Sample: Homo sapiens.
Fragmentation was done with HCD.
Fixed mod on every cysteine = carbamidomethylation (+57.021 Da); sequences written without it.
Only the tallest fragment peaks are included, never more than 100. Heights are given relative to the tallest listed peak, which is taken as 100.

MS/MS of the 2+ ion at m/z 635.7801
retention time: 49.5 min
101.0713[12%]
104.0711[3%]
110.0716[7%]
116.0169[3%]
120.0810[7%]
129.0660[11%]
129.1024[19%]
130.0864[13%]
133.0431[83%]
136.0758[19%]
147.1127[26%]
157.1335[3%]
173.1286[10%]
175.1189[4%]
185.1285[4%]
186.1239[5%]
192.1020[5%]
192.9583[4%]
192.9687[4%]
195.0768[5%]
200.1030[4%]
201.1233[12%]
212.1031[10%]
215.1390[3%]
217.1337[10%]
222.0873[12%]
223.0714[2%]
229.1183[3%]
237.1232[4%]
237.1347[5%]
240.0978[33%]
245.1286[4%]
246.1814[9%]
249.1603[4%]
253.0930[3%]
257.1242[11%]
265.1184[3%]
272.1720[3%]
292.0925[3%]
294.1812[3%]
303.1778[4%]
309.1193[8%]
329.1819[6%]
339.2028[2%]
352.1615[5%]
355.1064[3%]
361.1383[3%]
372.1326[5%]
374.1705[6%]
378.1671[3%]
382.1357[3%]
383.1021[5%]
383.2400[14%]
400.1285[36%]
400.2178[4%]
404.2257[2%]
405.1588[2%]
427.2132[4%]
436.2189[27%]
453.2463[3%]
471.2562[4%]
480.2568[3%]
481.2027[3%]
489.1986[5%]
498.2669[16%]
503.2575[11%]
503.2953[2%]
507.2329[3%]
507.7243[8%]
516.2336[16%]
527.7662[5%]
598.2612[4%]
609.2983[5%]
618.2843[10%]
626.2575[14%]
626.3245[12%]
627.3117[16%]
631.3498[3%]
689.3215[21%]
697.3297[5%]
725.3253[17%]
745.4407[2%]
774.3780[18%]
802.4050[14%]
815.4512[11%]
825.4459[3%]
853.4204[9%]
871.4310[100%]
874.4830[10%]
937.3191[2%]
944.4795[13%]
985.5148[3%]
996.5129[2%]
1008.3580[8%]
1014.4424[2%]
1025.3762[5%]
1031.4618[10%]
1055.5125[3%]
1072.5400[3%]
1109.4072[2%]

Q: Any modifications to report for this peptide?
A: Yes. Modification entry: cyclisation to pyroglutamate on the N-terminus.

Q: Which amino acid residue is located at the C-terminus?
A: Lysine (K).

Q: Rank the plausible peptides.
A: [-17.0265]-QQCPFEDHVK
Confidence: 99%
Competing matches: none

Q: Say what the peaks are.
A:
y7 871.4310
imm C(cam) 133.0431
b3 400.1285
b2 240.0978
y7^2 436.2189
y1 147.1127
y1-H2O 129.1024
y6 774.3780
internal-PFEDHV 725.3253
y4 498.2669
y5 627.3117
y8^2 516.2336
y3 383.2400
internal-PFEDH 626.2575
y1-NH3 130.0864
imm Q 101.0713
b2-H2O 222.0873
y8 1031.4618
internal-PF-CO 217.1337
a2 212.1031
y2 246.1814
y7-H2O 853.4204
b8-NH3 1008.3580
y8-NH3^2 507.7243
imm H 110.0716
imm F 120.0810
internal-PFE 374.1705
b3-NH3 383.1021
y5-H2O 609.2983
a3 372.1326
internal-PFED 489.1986
internal-HV 237.1347
internal-DHV 352.1615
b8 1025.3762
internal-PF 245.1286
y7-H2O^2 427.2132
y8-H2O^2 507.2329
internal-EDHV 481.2027
internal-DH 253.0930
y4-H2O 480.2568
internal-EDH 382.1357
b2-NH3 223.0714
internal-CPF 405.1588
y8-NH3 1014.4424

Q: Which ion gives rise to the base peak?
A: The peak at m/z 871.4310 comes from y7, that is, the last 7 residues (PFEDHVK), charge 1+.

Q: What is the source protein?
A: Albumin (ALB, P02768), residues 56 to 65.

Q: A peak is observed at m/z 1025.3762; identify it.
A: The peak at m/z 1025.3762 comes from b8, that is, the first 8 residues (QQCPFEDH), charge 1+.

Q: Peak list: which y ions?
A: y1, y2, y3, y4, y5, y6, y7 and y8.